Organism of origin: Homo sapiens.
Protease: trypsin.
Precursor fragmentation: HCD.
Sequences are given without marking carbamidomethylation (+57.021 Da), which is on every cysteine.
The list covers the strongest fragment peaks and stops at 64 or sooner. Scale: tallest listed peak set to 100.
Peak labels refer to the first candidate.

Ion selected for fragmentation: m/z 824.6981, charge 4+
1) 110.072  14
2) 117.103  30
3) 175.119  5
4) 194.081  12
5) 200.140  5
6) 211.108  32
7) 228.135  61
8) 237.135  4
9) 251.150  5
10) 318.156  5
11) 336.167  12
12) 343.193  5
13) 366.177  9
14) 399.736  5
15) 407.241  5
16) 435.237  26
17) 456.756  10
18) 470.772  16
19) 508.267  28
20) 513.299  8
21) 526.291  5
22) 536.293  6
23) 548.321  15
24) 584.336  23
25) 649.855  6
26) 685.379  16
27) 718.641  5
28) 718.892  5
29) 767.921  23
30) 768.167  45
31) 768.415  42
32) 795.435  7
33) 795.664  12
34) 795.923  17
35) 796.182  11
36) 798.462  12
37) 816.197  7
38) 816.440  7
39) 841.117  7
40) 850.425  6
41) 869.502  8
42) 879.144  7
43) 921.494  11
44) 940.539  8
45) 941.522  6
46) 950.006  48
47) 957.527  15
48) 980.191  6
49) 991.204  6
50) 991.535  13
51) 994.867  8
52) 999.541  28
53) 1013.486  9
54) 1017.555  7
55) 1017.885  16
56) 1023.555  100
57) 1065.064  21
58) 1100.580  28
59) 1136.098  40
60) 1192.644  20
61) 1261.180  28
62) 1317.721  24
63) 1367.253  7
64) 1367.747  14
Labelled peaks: 110.072 H immonium; 175.119 y1+; 200.140 a2+; 211.108 b2-NH3+; 228.135 b2+; 237.135 internal HV; 251.150 internal IH; 318.156 internal PTH-H2O; 336.167 internal PTH; 435.237 internal PTHV; 456.756 b8++; 508.267 y3+; 513.299 b9++; 548.321 internal PTHVI; 584.336 b11++; 649.855 b12++; 685.379 internal PTHVIH; 718.892 b14-H2O++; 767.921 y26++++; 768.167 y26++++ isotope; 768.415 y26++++ 2nd isotope; 795.435 y20+++; 841.117 y21+++; 850.425 y6+; 921.494 y14++; 950.006 y15++; 957.527 y24+++; 991.204 y25+++; 991.535 y25+++ isotope; 999.541 y16++; 1013.486 y7+; 1023.555 y26+++; 1065.064 y17++; 1100.580 y18++; 1136.098 y19++; 1192.644 y20++; 1261.180 y21++; 1317.721 y22++; 1367.253 y23++; 1367.747 y23++ isotope
Suggested sequence: VQPTHVIHLAAMVGGLFRNIKYNLDFWR
Estimated probability: 0.99
PTMs: none; Molecular formula: C154H235N43O36S; Intensity explained: 78%; Bond coverage: 17 of 27; Protein: GDP-L-fucose synthase (GFUS, Q13630); Neutral mass: 3294.763 Da